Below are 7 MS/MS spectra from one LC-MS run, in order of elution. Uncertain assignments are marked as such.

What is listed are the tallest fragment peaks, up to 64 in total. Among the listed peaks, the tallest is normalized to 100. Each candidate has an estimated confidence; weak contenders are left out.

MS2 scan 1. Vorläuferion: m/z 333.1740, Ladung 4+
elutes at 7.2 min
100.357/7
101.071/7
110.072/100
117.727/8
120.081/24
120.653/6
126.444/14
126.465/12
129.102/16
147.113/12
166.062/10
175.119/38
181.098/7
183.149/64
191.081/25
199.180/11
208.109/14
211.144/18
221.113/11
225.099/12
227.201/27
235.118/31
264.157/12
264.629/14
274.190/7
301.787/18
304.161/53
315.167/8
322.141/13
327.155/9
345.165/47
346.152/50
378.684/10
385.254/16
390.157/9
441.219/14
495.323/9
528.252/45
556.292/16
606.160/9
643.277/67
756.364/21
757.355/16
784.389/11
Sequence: QPHPLLDSHER with an M+1 precursor
Assignment confidence: 99%
Order taken from the database: Q1-L5
Fragment assignments: 101.071 = a1, 110.072 = immonium H, 175.119 = y1, 183.149 = int(PL-CO), 208.109 = b2-H2O, 211.144 = int(PL), 221.113 = y3²⁺, 225.099 = int(SH), 235.118 = int(PH), 264.629 = y4²⁺, 304.161 = y2, 322.141 = y5²⁺, 345.165 = b3-H2O, 346.152 = b3-NH3, 378.684 = y6²⁺, 441.219 = y3, 528.252 = y4, 556.292 = b5-NH3, 643.277 = y5, 756.364 = y6, 784.389 = b7-NH3

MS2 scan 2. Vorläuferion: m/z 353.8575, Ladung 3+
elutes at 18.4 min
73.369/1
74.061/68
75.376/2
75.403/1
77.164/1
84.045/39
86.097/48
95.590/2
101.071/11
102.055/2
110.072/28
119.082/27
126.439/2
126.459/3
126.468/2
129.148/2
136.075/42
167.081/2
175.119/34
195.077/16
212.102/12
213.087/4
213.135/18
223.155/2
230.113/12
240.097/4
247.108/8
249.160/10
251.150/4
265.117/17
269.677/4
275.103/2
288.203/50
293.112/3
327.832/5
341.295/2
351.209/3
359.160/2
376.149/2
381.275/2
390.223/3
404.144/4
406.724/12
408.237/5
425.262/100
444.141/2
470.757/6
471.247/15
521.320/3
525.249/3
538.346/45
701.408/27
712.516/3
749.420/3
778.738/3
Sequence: TQEYIHIR
Assignment confidence: 99%
Order taken from the database: T1-Q2
Fragment assignments: 74.061 = a1, 84.045 = immonium E-H2O, 86.097 = immonium L/I, 101.071 = immonium Q, 102.055 = immonium E, 110.072 = immonium H, 136.075 = immonium Y, 175.119 = y1, 212.102 = b2-H2O, 213.087 = b2-NH3, 213.135 = y3²⁺, 223.155 = int(IH-CO), 230.113 = b2, 251.150 = int(IH), 265.117 = int(EY-CO), 269.677 = y4²⁺, 275.103 = int(EY-H2O), 288.203 = y2, 293.112 = int(EY), 351.209 = y5²⁺, 359.160 = b3, 406.724 = y6-H2O²⁺, 408.237 = y3-NH3, 425.262 = y3, 470.757 = y7-H2O²⁺, 471.247 = y7-NH3²⁺, 521.320 = y4-NH3, 538.346 = y4, 701.408 = y5

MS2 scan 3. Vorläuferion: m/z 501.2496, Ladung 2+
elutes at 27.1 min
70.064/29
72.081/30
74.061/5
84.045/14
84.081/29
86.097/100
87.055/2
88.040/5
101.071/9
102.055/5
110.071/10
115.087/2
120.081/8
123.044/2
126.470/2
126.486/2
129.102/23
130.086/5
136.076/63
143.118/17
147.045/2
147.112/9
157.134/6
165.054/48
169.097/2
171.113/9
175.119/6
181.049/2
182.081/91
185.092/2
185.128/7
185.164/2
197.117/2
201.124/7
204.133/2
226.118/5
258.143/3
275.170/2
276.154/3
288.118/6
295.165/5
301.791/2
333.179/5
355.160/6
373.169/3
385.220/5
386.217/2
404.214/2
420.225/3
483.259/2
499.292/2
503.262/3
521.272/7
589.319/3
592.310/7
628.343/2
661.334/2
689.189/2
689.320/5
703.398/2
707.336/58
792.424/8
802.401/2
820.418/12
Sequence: KAGYTADLY
Assignment confidence: 99%
Order taken from the database: K1-Y4
Fragment assignments: 74.061 = immonium T, 84.081 = immonium K-NH3, 86.097 = immonium L/I, 88.040 = immonium D, 136.076 = immonium Y, 182.081 = y1, 288.118 = int(TAD), 295.165 = y2, 420.225 = b4, 503.262 = b5-H2O, 521.272 = b5, 592.310 = b6, 689.320 = b7-H2O, 707.336 = b7, 792.424 = a8, 820.418 = b8

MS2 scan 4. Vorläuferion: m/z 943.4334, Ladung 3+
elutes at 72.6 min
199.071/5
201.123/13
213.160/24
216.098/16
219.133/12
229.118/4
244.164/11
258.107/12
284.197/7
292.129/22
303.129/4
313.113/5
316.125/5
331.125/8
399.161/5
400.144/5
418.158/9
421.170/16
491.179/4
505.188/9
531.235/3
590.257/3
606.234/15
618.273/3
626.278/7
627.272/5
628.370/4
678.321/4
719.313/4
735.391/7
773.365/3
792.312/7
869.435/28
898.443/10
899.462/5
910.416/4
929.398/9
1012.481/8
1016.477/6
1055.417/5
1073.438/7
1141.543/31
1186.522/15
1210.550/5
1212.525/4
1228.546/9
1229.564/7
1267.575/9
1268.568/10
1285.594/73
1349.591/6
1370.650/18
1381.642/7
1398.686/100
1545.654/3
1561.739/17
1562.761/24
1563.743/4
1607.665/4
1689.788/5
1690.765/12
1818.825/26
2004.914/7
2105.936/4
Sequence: VIAWQHYNESGIYQEWTSSQSDIS
Assignment confidence: 99%
Order taken from the database: V1-I2, W4-H6, S10-G11, S18-D22, I23-S24
Fragment assignments: 201.123 = y2-H2O, 213.160 = b2, 216.098 = int(SQ), 219.133 = y2, 229.118 = int(DI), 258.107 = int(QE), 284.197 = b3, 292.129 = int(YQ), 303.129 = int(SSQ), 313.113 = int(NES-H2O), 331.125 = int(NES), 418.158 = int(SQSD), 421.170 = int(YQE), 531.235 = y5-H2O, 618.273 = y6-H2O, 735.391 = b6, 898.443 = b7, 1012.481 = b8, 1141.543 = b9, 1210.550 = b10-H2O, 1267.575 = b11-H2O, 1268.568 = b11-NH3, 1285.594 = b11, 1381.642 = b12-NH3, 1398.686 = b12, 1561.739 = b13, 1689.788 = b14, 1818.825 = b15, 2004.914 = b16, 2105.936 = b17

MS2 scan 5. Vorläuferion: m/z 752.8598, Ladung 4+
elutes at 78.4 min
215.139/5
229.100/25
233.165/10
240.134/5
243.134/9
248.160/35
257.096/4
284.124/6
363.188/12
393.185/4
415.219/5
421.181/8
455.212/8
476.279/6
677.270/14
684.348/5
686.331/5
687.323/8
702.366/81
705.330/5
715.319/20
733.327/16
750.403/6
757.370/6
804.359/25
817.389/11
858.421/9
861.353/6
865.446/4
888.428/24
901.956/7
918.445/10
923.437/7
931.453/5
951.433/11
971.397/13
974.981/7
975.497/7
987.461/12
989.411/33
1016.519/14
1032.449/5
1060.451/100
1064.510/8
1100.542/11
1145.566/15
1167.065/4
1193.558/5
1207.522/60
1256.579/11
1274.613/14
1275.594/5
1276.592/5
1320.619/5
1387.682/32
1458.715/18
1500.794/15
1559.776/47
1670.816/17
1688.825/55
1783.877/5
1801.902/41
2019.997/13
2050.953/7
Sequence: C(+39.99)LPADHPSQAFLETALEEKADPEIDTK
Assignment confidence: 70%
Fragment assignments: 215.139 = int(LE-CO), 229.100 = a2, 243.134 = int(LE), 248.160 = y2, 257.096 = b2, 284.124 = int(PAD), 363.188 = y3, 415.219 = int(LETA), 421.181 = int(PADH), 455.212 = int(DPEI), 677.270 = b6, 684.348 = y6-H2O, 702.366 = y6, 817.389 = y7, 861.353 = b8, 888.428 = y8, 923.437 = b17-H2O²⁺, 971.397 = b9-H2O, 974.981 = y17²⁺, 989.411 = b9, 1016.519 = y9, 1032.449 = a10, 1060.451 = b10, 1145.566 = y10, 1193.558 = b22-H2O²⁺, 1207.522 = b11, 1274.613 = y11, 1320.619 = b12, 1387.682 = y12, 1458.715 = y13, 1559.776 = y14, 1670.816 = y15-H2O, 1688.825 = y15, 1783.877 = y16-H2O, 1801.902 = y16, 2019.997 = y18

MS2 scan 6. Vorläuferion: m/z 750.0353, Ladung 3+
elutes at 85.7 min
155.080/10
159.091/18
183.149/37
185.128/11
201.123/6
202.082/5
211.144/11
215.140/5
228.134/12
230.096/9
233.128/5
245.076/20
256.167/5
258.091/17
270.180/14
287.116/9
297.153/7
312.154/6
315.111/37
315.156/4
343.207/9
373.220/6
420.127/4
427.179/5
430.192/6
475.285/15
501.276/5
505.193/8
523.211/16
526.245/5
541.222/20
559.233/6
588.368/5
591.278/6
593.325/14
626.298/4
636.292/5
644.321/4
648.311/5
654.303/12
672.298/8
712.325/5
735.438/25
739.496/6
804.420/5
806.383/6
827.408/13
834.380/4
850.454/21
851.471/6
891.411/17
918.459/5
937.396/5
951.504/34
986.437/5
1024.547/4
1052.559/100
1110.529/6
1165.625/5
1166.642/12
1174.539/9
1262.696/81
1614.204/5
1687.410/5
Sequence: EDINSIGPC(+57.02)PITTDFINTIK
Assignment confidence: 90%
Order taken from the database: E1-D2, I3-S5, I6-C9, N17-K20
Fragment assignments: 155.080 = int(GP), 183.149 = int(PI-CO), 201.123 = int(SI), 202.082 = int(NS), 211.144 = int(PI), 215.140 = int(IT), 228.134 = int(IN), 230.096 = int(PC(+57.02)-CO), 245.076 = b2, 258.091 = int(PC(+57.02)), 315.111 = int(GPC(+57.02)), 430.192 = int(DINS), 475.285 = y4, 541.222 = b5-H2O, 559.233 = b5, 588.368 = y5, 654.303 = b6-H2O, 712.325 = b7-NH3, 735.438 = y6, 850.454 = y7, 951.504 = y8, 986.437 = b9, 1052.559 = y9, 1165.625 = y10, 1262.696 = y11

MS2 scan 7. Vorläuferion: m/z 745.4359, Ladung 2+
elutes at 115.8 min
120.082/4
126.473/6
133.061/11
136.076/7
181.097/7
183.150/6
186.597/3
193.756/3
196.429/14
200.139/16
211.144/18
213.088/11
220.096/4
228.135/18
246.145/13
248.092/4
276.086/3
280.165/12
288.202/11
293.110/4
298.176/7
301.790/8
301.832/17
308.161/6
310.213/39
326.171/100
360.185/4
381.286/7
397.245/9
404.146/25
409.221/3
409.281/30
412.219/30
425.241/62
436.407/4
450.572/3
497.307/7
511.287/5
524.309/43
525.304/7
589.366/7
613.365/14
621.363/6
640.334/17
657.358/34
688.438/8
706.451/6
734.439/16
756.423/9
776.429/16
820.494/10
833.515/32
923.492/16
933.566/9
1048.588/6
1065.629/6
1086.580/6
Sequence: DPLVPLVVPTVNLN
Assignment confidence: 99%
Order taken from the database: D1-P2, P5-V7, P9-V11
Fragment assignments: 133.061 = y1, 183.150 = int(PL-CO), 211.144 = int(PL), 213.088 = b2, 228.135 = y2-H2O, 246.145 = y2, 298.176 = a3, 308.161 = b3-H2O, 310.213 = int(PLV), 326.171 = b3, 360.185 = y3, 397.245 = a4, 409.281 = int(VPLV), 412.219 = int(PTVN), 425.241 = b4, 525.304 = int(PTVNL), 640.334 = y6-NH3, 657.358 = y6, 706.451 = a7, 734.439 = b7, 756.423 = y7, 833.515 = b8, 1048.588 = y10-NH3, 1065.629 = y10

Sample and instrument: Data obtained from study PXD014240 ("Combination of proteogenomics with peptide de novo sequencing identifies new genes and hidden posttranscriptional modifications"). The specimen is from Sordaria macrospora. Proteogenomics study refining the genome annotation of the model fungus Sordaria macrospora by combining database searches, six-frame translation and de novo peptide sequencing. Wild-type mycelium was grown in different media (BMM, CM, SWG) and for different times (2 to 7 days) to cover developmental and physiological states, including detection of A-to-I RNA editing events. Conditions of this sample: strain: R19027 (wild type); genotype: wild type; genome: PRJNA391581; material: mycelium; time: 7 days; medium: BMM liquid medium; method: trypsin digestion, pH 8. Digestion: trypsin.